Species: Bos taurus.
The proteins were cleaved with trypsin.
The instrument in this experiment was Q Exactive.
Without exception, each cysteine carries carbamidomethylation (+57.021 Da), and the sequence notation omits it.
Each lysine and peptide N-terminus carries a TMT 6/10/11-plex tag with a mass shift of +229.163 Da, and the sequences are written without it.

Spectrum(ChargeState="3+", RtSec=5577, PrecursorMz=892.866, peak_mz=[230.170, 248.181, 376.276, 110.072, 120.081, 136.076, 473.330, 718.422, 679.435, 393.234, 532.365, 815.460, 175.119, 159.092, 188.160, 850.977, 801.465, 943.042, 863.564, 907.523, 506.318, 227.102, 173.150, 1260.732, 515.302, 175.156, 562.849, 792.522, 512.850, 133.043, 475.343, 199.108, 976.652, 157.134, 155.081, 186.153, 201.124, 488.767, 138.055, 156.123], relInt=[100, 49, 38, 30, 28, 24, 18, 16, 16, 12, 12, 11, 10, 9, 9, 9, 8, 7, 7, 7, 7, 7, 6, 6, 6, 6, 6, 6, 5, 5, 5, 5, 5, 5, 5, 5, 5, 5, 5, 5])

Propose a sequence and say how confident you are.
YIFNKPVDGHALAIFGVK
Certainty: 99%

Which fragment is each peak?
110.072: imm. H, 120.081: imm. F, 136.076: imm. Y, 230.170: intact tag, 376.276: y1, 393.234: b1, 475.343: y2, 506.318: b2, 532.365: y3, 562.849: b5++, 679.435: y4, 718.422: b8++, 792.522: y5, 815.460: b10++, 850.977: b11++, 863.564: y6, 907.523: b12++, 943.042: b13++